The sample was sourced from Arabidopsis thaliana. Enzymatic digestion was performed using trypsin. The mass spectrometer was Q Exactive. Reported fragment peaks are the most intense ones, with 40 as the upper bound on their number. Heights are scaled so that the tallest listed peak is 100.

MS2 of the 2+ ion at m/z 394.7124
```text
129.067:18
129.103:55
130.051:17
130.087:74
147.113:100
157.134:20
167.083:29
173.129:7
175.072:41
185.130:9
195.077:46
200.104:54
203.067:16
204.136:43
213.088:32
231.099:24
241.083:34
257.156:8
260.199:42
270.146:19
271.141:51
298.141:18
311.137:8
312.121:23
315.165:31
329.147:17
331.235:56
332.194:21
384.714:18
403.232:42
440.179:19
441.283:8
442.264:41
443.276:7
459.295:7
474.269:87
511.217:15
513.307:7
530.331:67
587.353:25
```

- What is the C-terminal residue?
  Lysine, i.e. K.

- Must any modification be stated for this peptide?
  No, there is none to report.

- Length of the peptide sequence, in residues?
  Length: 7 residues.

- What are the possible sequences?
  #1 EEAQAIK (prob. 0.99)

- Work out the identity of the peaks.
  147.113 [y1], 260.199 [y2], 331.235 [y3], 459.295 [y4], 530.331 [y5], 129.103 [y1-H2O], 130.087 [y1-NH3], 441.283 [y4-H2O], 442.264 [y4-NH3], 513.307 [y5-NH3], 257.156 [y5-NH3(2+)], 241.083 [b2-H2O], 312.121 [b3-H2O], 440.179 [b4-H2O], 511.217 [b5-H2O], 231.099 [a2], 157.134 [int AI-CO], 185.130 [int AI], 200.104 [int AQ], 271.141 [int AQA], 311.137 [int EAQ-H2O], 329.147 [int EAQ]

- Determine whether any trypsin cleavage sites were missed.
  No missed cleavages.

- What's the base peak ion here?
  m/z 147.113 is assigned as y1, that is, the last residue (K), charge 1+.

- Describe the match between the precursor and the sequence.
  Using the theoretical m/z of 394.7111, one obtains an error of +3.4 ppm.

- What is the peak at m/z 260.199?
  Peak at m/z 260.199, assigned y2: the last 2 residues (IK), charge 1+.